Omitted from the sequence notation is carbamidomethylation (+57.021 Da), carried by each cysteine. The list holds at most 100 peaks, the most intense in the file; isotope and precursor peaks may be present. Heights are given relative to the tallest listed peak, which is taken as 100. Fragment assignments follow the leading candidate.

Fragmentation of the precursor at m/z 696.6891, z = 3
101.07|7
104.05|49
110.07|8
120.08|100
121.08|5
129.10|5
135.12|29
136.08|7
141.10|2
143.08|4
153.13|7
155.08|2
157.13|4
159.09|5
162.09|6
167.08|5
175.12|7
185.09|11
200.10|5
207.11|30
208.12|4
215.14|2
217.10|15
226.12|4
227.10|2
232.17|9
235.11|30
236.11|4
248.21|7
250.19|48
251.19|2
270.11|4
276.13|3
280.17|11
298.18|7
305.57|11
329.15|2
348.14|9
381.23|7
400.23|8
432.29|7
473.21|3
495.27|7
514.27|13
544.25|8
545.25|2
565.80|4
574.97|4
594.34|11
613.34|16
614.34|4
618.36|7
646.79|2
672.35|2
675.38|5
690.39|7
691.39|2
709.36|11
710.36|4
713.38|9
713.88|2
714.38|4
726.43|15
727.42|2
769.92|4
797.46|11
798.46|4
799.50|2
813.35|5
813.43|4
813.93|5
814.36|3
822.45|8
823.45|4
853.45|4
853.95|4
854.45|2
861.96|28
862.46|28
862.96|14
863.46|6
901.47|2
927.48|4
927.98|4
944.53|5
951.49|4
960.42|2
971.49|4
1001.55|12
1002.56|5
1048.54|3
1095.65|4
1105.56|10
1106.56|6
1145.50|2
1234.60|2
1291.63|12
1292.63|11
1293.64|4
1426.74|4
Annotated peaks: y1 = 153.13; y2 = 250.19; y3 = 381.23; y4 = 495.27; y5 = 594.34; y6 = 709.36; y7 = 822.45; y8 = 951.49; y9 = 1048.54; y10 = 1105.56; y11 = 1234.60; y12 = 1291.63; y13(2+) = 713.38; y14(2+) = 769.92; y15(2+) = 813.43; y16(2+) = 861.96; y16(3+) = 574.97; y17(2+) = 927.48; b2 = 235.11; y1-H2O = 135.12; y2-H2O = 232.17; y16-NH3(2+) = 853.45; b2-H2O = 217.10; b3-H2O = 348.14; a2 = 207.11; internal-GP = 155.08; internal-PS-H2O = 167.08; internal-PS = 185.09; internal-PE = 227.10; internal-LK(+6.02) = 248.21; internal-PSL-H2O = 280.17; internal-PSL = 298.18; internal-DVN = 329.15; internal-PSLK(+6.02) = 432.29; imm. M = 104.05; imm. F = 120.08; imm. F 13C = 121.08; a2 13C = 208.12; b2 13C = 236.11; y2 13C = 251.19; y6 13C = 710.36; y13(2+) 13C = 713.88; y15(2+) 13C = 813.93; y7 13C = 823.45; y16-NH3(2+) 13C = 853.95; y16-NH3(2+) 13C2 = 854.45; y16(2+) 13C = 862.46; y16(2+) 13C2 = 862.96; y16(2+) 13C3 = 863.46; y17(2+) 13C = 927.98; y10 13C = 1106.56; y12 13C = 1292.63; y12 13C2 = 1293.64
Proposed peptide: FSMPSLK(+6.02)GEGPELDVNMPK(+6.02) 0.99
Chemical formula: C79[13C]12H146N22O29S2
Theoretical neutral mass: 2087.0470 Da
Backbone bonds with an ion: 17 of 18
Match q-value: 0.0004
Protein: AHNAK nucleoprotein (Ahnak, E9Q616)
Residues: 1005-1023
Species: Mus musculus
Residues the ladder does not order: F1-S2

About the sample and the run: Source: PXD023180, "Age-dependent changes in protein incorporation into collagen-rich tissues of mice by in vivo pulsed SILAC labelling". Species sampled: Mus musculus. Recorded for this sample: treatment: pulsed SILAC heavy lysine diet. Proteins were digested with trypsin. Fragmentation mode: HCD.